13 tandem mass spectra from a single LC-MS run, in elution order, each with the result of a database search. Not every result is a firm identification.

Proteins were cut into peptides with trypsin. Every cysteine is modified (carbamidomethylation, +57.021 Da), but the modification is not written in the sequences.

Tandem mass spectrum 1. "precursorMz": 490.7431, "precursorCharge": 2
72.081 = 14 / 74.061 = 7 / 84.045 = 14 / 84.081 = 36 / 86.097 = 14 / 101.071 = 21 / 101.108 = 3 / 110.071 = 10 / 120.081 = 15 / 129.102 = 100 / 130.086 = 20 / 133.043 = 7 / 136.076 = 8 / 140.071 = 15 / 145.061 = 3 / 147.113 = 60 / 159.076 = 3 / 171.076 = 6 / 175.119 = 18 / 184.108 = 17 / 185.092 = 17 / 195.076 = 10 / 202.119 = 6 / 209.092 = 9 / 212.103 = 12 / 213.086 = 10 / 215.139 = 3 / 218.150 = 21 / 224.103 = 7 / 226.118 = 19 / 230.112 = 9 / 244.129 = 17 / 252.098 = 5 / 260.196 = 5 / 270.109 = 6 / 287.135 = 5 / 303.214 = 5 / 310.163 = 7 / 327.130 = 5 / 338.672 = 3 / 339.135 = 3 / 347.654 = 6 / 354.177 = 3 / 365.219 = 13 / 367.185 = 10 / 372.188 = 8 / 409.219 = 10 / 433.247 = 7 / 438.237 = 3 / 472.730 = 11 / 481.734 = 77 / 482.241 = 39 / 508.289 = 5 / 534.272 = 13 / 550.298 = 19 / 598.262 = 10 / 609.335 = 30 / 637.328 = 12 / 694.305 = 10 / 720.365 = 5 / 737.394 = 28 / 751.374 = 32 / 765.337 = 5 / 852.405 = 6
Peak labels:
- y1, 147.113
- y2, 218.150
- y3, 365.219
- y5, 550.298
- y6, 637.328
- y8, 751.374
- b2, 230.112
- b3, 287.135
- y1-H2O, 129.102
- y1-NH3, 130.086
- y6-H2O++, 310.163
- y7-H2O++, 338.672
- y8-H2O++, 367.185
- b2-H2O, 212.103
- b2-NH3, 213.086
- b3-NH3, 270.109
- b4-NH3, 327.130
- b7-H2O, 598.262
- a1, 101.071
- a2, 202.119
- precursor-H2O++, 481.734
- internal GS, 145.061
- internal TG, 159.076
- immonium T, 74.061
- immonium Q-NH3, 84.045
- immonium K-NH3, 84.081
- immonium K, 101.108
- immonium F, 120.081
Best hit: QTGGSGQFAK
Match confidence: 0.99
Chemical formula: C41H65N13O15

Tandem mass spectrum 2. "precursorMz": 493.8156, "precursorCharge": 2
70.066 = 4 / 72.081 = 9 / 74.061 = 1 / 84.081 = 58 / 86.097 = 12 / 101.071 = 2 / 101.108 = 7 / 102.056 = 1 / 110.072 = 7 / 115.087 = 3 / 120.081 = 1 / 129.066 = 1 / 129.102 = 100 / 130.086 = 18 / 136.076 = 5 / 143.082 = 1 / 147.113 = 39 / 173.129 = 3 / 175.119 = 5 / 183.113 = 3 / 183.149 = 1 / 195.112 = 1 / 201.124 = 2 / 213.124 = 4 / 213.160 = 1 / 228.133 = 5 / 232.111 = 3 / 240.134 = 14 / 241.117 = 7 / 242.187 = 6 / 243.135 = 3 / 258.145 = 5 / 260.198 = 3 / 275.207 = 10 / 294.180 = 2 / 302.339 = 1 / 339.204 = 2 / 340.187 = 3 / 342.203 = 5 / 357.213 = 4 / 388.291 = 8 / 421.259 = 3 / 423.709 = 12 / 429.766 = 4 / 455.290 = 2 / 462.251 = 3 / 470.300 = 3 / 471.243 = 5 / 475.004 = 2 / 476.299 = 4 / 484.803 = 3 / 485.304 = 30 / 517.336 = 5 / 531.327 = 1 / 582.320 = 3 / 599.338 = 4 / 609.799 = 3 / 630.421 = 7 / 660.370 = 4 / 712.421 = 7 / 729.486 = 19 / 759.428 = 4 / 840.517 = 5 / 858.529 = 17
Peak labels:
- y1, 147.113
- y2, 275.207
- y3, 388.291
- y4, 517.336
- y5, 630.421
- y6, 729.486
- y7, 858.529
- y7++, 429.766
- b2, 258.145
- b3, 357.213
- b4, 470.300
- b5, 599.338
- b6, 712.421
- b7, 840.517
- y1-H2O, 129.102
- y1-NH3, 130.086
- b2-H2O, 240.134
- b2-NH3, 241.117
- b3-H2O, 339.204
- b3-NH3, 340.187
- a1, 101.108
- precursor-NH3++, 485.304
- internal VI, 213.160
- internal LK, 242.187
- internal IE, 243.135
- internal EVI, 342.203
- internal EVIE, 471.243
- immonium V, 72.081
- immonium K-NH3, 84.081
- immonium L/I, 86.097
- immonium E, 102.056
Best hit: KEVIELKK
Match confidence: 0.99
Chemical formula: C45H83N11O13

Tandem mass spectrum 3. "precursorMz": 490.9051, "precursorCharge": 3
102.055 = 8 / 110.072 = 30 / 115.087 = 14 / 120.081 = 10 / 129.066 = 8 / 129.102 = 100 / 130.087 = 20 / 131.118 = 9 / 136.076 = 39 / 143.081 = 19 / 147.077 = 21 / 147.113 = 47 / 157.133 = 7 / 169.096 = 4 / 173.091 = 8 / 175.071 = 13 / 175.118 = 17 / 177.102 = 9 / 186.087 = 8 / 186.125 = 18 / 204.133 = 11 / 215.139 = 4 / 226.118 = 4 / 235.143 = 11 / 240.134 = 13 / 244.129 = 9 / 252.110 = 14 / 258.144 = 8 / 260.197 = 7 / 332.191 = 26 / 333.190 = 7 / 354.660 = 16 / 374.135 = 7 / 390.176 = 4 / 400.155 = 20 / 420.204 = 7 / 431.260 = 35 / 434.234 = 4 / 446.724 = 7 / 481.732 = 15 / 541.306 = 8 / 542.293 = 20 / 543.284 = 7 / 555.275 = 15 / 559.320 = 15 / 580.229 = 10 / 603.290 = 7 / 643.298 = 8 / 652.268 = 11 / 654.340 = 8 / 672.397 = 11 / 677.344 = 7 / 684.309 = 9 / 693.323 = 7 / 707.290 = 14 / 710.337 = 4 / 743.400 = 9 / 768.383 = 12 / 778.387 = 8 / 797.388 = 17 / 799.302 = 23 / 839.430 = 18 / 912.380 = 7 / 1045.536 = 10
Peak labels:
- y1, 147.113
- y3, 332.191
- y4, 431.260
- y5, 559.320
- y6, 672.397
- y9, 1045.536
- b2, 175.071
- b6, 652.268
- b7, 799.302
- b7++, 400.155
- b8, 912.380
- y1-H2O, 129.102
- y1-NH3, 130.087
- y2-NH3, 258.144
- y5-NH3, 542.293
- a2, 147.077
- internal PEM(ox), 374.135
- immonium E, 102.055
- immonium H, 110.072
Best hit: SSNHPEM(ox)IQVGQK
Match confidence: 0.99
Chemical formula: C60H99N19O22S
Protein's organism: Homo sapiens
Likely co-fragmented peptide: AAANVSTGYK/2 at m/z 491.25, with b2 143.081, y5 555.275, y6 654.340, y7 768.383, y8 839.430

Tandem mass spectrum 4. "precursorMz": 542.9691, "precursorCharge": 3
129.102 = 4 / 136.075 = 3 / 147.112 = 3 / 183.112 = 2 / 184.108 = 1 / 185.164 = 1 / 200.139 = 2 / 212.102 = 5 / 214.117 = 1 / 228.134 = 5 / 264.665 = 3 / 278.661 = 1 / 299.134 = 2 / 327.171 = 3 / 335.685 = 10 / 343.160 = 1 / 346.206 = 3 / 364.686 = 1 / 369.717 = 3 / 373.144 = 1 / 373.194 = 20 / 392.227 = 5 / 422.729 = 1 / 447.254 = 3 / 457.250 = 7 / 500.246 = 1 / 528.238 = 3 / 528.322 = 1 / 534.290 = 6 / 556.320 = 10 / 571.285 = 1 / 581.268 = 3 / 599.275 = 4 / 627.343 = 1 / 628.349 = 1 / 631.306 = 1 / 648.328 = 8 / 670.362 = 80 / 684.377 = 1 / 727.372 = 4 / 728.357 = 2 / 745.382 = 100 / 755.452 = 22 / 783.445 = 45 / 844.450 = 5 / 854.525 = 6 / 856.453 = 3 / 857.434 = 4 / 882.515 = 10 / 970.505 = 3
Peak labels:
- y1, 147.112
- y4, 346.206
- y5, 447.254
- y6, 534.290
- y7, 648.328
- y8, 745.382
- y8++, 373.194
- y9, 844.450
- y9++, 422.729
- b5, 457.250
- b6, 556.320
- b6++, 278.661
- b7, 670.362
- b7++, 335.685
- b8, 783.445
- b8++, 392.227
- b9, 882.515
- y1-H2O, 129.102
- y2-H2O, 200.139
- y7-NH3, 631.306
- y8-H2O, 727.372
- y8-NH3, 728.357
- y8-NH3++, 364.686
- b7-NH3++, 327.171
- a6, 528.322
- a8, 755.452
- a9, 854.525
- internal PN-CO, 184.108
- internal PN, 212.102
- internal VN, 214.117
- internal NI, 228.134
- internal PNS, 299.134
- internal PNSTGA, 528.238
Best hit: SRAAAVNIVPNSTGAAK
Match confidence: 0.99
Chemical formula: C68H119N23O23

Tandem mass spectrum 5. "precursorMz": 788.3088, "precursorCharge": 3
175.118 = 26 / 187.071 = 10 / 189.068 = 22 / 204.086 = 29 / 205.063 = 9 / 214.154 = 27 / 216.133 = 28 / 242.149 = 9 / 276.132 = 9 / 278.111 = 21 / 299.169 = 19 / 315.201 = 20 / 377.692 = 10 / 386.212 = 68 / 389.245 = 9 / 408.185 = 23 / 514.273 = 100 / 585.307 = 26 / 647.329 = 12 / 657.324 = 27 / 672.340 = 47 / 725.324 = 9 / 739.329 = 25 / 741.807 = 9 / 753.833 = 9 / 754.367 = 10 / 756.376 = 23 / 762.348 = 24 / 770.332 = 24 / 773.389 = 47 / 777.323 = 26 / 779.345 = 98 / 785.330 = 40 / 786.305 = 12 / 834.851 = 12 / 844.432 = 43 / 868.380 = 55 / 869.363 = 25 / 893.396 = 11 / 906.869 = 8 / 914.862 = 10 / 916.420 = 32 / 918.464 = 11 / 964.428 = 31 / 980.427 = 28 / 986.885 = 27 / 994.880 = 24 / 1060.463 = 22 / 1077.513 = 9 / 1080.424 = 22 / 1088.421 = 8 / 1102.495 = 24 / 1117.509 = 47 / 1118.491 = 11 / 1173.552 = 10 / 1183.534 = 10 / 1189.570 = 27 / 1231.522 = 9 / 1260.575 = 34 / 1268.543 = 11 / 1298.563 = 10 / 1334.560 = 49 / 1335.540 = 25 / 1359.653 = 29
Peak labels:
- y3, 389.245
- y5, 647.329
- y6, 762.348
- y7, 893.396
- y8, 964.428
- y9, 1077.513
- y14++, 777.323
- y16++, 906.869
- y17++, 986.885
- b2, 205.063
Best hit: GM(ox)GECCVSGCGDIAMDEENKK
Match confidence: 0.70
Alternatives: GMGECCVSGCGDIAM(ox)DEENKK (0.20)
The doubt is over which residue is modified.

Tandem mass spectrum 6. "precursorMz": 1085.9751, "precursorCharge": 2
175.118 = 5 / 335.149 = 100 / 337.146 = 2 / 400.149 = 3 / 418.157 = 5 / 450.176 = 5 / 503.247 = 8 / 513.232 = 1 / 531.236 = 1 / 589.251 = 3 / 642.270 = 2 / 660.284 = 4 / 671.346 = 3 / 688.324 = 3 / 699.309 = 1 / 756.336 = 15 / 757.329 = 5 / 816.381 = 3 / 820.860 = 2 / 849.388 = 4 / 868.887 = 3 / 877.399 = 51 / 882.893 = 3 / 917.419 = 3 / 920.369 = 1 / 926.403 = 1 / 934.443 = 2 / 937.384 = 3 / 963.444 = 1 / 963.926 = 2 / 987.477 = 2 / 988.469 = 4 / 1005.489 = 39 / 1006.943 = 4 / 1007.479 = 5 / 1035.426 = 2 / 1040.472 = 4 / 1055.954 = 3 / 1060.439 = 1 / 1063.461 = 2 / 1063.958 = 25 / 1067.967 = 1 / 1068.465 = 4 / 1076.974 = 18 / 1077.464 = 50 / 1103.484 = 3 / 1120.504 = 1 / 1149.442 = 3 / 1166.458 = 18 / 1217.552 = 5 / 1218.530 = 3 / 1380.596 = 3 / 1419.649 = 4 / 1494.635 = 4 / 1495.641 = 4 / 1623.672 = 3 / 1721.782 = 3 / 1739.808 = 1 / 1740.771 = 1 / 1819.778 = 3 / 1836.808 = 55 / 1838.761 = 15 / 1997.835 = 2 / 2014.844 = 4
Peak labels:
- y1, 175.118
- y2, 335.149
- y3, 450.176
- y7, 934.443
- y8, 1005.489
- y9, 1120.504
- y11++, 699.309
- y12++, 756.336
- y13++, 820.860
- y14++, 877.399
- y17++, 1006.943
- b5, 418.157
- b6, 531.236
- b7, 660.284
- b9, 937.384
- b11, 1166.458
- b16, 1721.782
- b17, 1836.808
- y4-NH3, 589.251
- y5-NH3, 688.324
- y6-NH3, 816.381
- y7-NH3, 917.419
- y8-H2O, 987.477
- y8-NH3, 988.469
- y9-NH3, 1103.484
- y10-NH3, 1217.552
- y11-NH3, 1380.596
- y12-NH3, 1494.635
- y13-NH3, 1623.672
- y14-NH3++, 868.887
- y15-NH3++, 926.403
- b5-H2O, 400.149
- b6-H2O, 513.232
- b7-H2O, 642.270
- b9-NH3, 920.369
- b11-NH3, 1149.442
- b17-NH3, 1819.778
- a6, 503.247
- precursor-H2O++, 1076.974
- precursor-NH3++, 1077.464
- y12-NH3 isotope, 1495.641
Best hit: TGSGDIENYNDATQVRDCR
Match confidence: 0.99
Chemical formula: C85H135N29O36S

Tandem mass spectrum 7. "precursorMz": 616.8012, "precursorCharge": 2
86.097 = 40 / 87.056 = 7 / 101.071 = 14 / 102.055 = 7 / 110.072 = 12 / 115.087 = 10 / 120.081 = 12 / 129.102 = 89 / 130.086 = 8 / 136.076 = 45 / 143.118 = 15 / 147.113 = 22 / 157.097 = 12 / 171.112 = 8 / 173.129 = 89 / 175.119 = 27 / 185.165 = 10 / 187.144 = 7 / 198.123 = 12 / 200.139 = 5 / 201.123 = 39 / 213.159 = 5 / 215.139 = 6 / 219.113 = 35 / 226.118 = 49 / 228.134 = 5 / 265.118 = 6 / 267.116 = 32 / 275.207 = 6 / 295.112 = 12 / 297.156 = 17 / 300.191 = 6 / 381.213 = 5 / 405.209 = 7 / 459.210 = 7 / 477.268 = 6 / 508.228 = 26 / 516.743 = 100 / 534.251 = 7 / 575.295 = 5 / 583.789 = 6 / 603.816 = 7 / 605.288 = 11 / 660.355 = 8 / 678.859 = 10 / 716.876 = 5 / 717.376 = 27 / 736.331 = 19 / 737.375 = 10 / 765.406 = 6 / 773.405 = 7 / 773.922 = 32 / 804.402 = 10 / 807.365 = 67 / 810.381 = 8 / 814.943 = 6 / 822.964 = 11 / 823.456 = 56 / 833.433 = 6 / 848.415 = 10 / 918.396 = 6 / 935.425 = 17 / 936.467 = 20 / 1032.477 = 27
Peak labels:
- y1, 175.119
- y3, 405.209
- y4, 534.251
- y5, 605.288
- y6, 736.331
- y7, 807.365
- y8, 935.425
- y9, 1032.477
- y9++, 516.743
- b2, 201.123
- y8-NH3, 918.396
- y8-H2O++, 459.210
- y9-NH3++, 508.228
- b8-H2O, 810.381
- a2, 173.129
- internal PQ-CO, 198.123
- internal PQ, 226.118
- internal PQA, 297.156
- immonium L/I, 86.097
- immonium Q, 101.071
- immonium E, 102.055
Best hit: SIPQAMAETER
Match confidence: 0.99
Chemical formula: C50H85N15O19S

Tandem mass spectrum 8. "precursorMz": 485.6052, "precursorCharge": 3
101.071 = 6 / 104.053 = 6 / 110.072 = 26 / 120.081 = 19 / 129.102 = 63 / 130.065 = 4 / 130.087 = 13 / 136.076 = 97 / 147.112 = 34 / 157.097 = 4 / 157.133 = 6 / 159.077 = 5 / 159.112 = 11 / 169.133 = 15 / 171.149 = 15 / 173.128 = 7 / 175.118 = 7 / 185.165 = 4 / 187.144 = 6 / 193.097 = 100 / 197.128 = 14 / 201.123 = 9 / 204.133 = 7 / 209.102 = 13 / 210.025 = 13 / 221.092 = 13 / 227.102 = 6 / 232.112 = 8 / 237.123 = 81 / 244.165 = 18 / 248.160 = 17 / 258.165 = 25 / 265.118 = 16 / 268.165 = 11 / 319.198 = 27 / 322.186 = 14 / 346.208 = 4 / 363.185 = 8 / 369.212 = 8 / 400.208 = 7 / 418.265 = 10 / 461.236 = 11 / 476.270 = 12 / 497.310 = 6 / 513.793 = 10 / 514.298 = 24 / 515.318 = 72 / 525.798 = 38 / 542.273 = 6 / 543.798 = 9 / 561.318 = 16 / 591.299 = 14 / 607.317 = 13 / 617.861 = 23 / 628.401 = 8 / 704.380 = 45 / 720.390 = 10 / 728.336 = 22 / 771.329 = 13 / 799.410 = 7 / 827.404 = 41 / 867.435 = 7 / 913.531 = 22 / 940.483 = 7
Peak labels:
- y1, 147.112
- y2, 248.160
- y3, 319.198
- y4, 418.265
- y5, 515.318
- y5++, 258.165
- y6, 628.401
- y9, 913.531
- y10++, 525.798
- y11++, 561.318
- y12++, 617.861
- b2, 221.092
- b5, 542.273
- b7, 728.336
- b8, 827.404
- b9, 940.483
- y1-H2O, 129.102
- y1-NH3, 130.087
- y4-NH3++, 201.123
- y5-H2O, 497.310
- a2, 193.097
- a8, 799.410
- internal PV-CO, 169.133
- internal PV, 197.128
- internal AH, 209.102
- internal PVA, 268.165
- internal IAH, 322.186
- internal PVAT, 369.212
- immonium H, 110.072
- immonium Y, 136.076
Best hit: GYIAHGEVLPVATK
Match confidence: 0.99
Chemical formula: C67H107N17O19

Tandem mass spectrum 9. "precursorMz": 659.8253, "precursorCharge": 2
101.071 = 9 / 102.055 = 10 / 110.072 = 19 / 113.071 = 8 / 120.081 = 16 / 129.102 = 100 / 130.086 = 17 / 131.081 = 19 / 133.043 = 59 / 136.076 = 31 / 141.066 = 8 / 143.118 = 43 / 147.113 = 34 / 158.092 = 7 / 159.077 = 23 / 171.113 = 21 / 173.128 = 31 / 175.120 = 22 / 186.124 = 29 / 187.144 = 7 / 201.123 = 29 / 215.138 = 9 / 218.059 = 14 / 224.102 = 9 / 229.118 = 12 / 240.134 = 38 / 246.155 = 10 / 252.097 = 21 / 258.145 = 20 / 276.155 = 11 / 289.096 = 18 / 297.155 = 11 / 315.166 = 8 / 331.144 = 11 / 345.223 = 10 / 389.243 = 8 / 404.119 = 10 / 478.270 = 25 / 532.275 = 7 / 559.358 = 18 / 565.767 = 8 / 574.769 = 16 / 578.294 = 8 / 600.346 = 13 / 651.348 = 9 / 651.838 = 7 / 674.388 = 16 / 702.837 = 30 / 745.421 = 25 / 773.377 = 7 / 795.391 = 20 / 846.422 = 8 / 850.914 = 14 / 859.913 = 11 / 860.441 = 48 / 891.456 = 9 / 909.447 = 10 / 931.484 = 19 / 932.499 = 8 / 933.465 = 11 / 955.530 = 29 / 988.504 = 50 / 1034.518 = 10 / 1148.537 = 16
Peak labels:
- y1, 175.120
- y2, 246.155
- y3, 345.223
- y5, 559.358
- y6, 674.388
- y7, 745.421
- y8, 860.441
- y9, 931.484
- y10, 988.504
- y11, 1148.537
- y11++, 574.769
- b2, 171.113
- b3, 331.144
- y1-NH3, 158.092
- y11-H2O++, 565.767
- a2, 143.118
- internal CGA, 289.096
- immonium C(cam), 133.043
Best hit: GICGADADTIVAR
Match confidence: 0.99
Chemical formula: C53H91N17O20S

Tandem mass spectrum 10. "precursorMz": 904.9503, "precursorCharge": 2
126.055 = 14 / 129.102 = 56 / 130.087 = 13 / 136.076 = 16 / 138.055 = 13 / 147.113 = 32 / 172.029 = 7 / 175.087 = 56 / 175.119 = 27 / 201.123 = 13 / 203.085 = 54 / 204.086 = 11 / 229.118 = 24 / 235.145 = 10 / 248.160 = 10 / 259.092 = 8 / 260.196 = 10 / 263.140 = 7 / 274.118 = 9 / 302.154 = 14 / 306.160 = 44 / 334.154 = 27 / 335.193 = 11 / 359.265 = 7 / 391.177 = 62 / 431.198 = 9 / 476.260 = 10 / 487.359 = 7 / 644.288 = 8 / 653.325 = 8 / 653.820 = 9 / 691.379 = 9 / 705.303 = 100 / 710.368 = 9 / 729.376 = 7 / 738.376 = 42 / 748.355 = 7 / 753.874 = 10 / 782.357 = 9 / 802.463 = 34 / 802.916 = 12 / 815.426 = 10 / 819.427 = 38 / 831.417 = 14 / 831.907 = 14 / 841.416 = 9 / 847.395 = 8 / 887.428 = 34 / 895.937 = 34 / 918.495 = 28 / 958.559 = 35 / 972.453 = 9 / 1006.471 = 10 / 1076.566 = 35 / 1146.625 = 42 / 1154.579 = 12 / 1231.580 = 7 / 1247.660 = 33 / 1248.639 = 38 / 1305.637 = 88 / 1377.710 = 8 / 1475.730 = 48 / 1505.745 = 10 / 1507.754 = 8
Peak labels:
- y1, 147.113
- y2, 248.160
- y3, 335.193
- y6, 691.379
- y8, 819.427
- y9, 918.495
- y11, 1076.566
- y13, 1248.639
- y14, 1305.637
- y14++, 653.325
- y16, 1475.730
- y16++, 738.376
- y17++, 831.417
- b2, 334.154
- b3, 391.177
- b17++, 831.907
- y1-H2O, 129.102
- y1-NH3, 130.087
- y13-NH3, 1231.580
- y16-H2O++, 729.376
- b10-H2O, 972.453
- a2, 306.160
- precursor-H2O++, 895.937
- internal TV, 201.123
Best hit: FWGLGGDGTVGANKNSTK
Match confidence: 0.99
Chemical formula: C79H121N23O26

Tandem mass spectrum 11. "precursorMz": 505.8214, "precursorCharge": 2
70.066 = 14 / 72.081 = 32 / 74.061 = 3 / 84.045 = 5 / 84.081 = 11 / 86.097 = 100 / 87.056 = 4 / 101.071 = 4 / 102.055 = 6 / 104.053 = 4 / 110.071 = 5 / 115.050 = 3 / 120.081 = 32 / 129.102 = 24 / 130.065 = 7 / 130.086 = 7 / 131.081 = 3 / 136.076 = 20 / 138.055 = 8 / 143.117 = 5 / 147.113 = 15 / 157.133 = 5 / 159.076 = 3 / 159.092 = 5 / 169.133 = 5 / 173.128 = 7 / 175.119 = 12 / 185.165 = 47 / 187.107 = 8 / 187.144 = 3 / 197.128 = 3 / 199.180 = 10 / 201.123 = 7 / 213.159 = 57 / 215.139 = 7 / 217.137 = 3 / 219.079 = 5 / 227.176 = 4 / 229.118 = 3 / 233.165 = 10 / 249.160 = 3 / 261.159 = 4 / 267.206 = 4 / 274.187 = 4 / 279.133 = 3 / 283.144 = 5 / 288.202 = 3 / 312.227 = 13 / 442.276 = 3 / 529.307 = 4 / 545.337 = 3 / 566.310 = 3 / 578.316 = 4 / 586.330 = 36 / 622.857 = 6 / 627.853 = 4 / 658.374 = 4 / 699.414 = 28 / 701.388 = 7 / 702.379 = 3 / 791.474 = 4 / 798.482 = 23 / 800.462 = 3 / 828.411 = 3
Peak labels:
- y1, 175.119
- y2, 288.202
- y4, 442.276
- y5, 529.307
- y6, 586.330
- y7, 699.414
- y8, 798.482
- b2, 213.159
- b3, 312.227
- a2, 185.165
- immonium P, 70.066
- immonium V, 72.081
- immonium L/I, 86.097
Best hit: VLVLGSGPIR
Match confidence: 0.65
Alternatives: VIVLGSGPIR (0.30)
I/L variants: identical fragment masses.

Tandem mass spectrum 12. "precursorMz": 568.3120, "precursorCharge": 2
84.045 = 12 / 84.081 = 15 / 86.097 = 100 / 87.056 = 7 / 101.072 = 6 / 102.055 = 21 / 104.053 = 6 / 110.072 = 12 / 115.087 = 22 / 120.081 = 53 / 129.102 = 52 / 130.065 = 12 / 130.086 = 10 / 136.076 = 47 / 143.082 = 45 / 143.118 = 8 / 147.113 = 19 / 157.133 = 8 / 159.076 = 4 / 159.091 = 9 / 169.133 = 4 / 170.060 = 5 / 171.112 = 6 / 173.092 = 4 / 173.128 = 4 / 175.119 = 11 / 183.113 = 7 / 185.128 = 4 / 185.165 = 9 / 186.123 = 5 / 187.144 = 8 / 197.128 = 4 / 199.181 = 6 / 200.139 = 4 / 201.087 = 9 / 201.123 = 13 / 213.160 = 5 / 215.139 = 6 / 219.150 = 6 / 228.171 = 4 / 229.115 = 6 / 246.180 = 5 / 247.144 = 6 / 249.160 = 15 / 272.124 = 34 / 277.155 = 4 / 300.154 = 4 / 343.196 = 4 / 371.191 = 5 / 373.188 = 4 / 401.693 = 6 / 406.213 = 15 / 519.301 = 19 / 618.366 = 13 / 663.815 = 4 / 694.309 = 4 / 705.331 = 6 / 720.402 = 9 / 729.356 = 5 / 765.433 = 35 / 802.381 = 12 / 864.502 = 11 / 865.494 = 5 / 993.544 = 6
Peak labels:
- y1, 147.113
- y2, 246.180
- y3, 406.213
- y4, 519.301
- y5, 618.366
- y6, 765.433
- y7, 864.502
- y8, 993.544
- b2, 143.082
- b3, 272.124
- b4, 371.191
- y1-H2O, 129.102
- y1-NH3, 130.086
- y2-H2O, 228.171
- a2, 115.087
- a4, 343.196
- internal AE-CO, 173.092
- internal VL-CO, 185.165
- internal AE, 201.087
- internal VL, 213.160
- internal VF-CO, 219.150
- internal VF, 247.144
- internal AEV, 300.154
- internal VLC, 373.188
- immonium E-H2O, 84.045
- immonium K-NH3, 84.081
- immonium L/I, 86.097
- immonium E, 102.055
- immonium F, 120.081
Best hit: AAEVFVLCVK
Match confidence: 0.99
Chemical formula: C52H86N12O14S

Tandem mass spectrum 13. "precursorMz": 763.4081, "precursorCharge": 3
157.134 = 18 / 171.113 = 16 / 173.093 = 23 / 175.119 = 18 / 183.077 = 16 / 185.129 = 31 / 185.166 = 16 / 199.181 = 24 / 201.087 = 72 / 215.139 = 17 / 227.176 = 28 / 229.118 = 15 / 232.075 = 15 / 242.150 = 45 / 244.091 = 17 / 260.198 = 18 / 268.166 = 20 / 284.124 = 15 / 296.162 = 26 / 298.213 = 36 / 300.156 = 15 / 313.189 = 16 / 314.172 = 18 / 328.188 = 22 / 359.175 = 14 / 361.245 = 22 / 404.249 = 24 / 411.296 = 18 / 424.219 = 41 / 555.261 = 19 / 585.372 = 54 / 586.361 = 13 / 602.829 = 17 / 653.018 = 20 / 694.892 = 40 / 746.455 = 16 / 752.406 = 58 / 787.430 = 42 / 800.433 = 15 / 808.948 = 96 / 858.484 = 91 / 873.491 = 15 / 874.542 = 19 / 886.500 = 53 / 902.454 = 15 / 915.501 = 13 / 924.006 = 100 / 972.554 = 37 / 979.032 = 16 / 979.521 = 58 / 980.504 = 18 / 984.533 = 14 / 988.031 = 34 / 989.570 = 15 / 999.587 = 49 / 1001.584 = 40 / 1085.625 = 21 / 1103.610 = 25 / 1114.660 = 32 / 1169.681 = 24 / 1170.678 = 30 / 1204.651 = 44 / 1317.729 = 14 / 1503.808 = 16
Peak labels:
- y2, 260.198
- y4, 404.249
- y9, 874.542
- y10, 989.570
- y11, 1103.610
- y12, 1204.651
- y12++, 602.829
- y13, 1317.729
- y14++, 694.892
- y15, 1503.808
- y15++, 752.406
- y16++, 808.948
- y17++, 858.484
- y18++, 924.006
- y19++, 988.031
- b2, 201.087
- b3, 314.172
- y16-NH3++, 800.433
- y18-NH3++, 915.501
- y19-H2O++, 979.032
- y19-NH3++, 979.521
- b2-H2O, 183.077
- b3-H2O, 296.162
- b4-H2O, 424.219
- b5-H2O, 555.261
- a2, 173.093
- internal AI-CO, 157.134
- internal IG, 171.113
- internal AI, 185.129
- internal LT, 215.139
- internal LD, 229.118
- internal IQ, 242.150
- internal LDA, 300.156
- internal AIQ, 313.189
- internal VLD, 328.188
- internal QMV, 359.175
Best hit: EAIQMVLDALTNDKTGAIGSLK
Match confidence: 0.99
Chemical formula: C98H170N26O34S